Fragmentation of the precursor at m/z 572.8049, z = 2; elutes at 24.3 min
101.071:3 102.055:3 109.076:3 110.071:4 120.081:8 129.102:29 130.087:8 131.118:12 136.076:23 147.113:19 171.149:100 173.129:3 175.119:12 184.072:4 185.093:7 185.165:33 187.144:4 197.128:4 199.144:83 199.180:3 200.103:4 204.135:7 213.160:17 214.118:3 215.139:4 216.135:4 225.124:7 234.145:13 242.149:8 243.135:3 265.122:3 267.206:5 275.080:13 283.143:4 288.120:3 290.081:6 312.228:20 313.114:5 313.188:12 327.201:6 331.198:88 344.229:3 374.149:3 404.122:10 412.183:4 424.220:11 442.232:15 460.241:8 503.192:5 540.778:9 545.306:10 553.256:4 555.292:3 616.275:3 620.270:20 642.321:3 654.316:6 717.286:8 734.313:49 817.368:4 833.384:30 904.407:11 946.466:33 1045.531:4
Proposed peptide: VVLVNC[Carbamidomethyl]EPSK (99%)
Mods: carbamidomethylation on C6; Formula: C49H85N13O16S; Calculated monoisotopic mass: 1143.5958 Da; Mass error: -0.5 ppm; Share of listed intensity explained: 75%; Bond coverage: 9 of 9; Measured neutral mass: 1143.595 Da
What each peak is:
a2	171.149
y3	331.198
b2	199.144
y6	734.313
internal-VL-CO	185.165
y8	946.466
y7	833.384
y1-H2O	129.102
y5	620.270
b3	312.228
y1	147.113
internal-VL	213.160
y4-H2O	442.232
internal-NC[Carbamidomethyl]	275.080
y2	234.145
y3-H2O	313.188
internal-NC[Carbamidomethyl]E	404.122
y1-NH3	130.087
y4	460.241
y6-NH3	717.286
internal-PS	185.093
internal-LVN	327.201
internal-C[Carbamidomethyl]E	290.081
internal-VNC[Carbamidomethyl]E	503.192
y2-H2O	216.135
y9	1045.531
internal-VNC[Carbamidomethyl]	374.149
Imm-E	102.055
internal-VN	214.118

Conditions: Dissociation method: HCD. Origin: chemical peptide synthesis.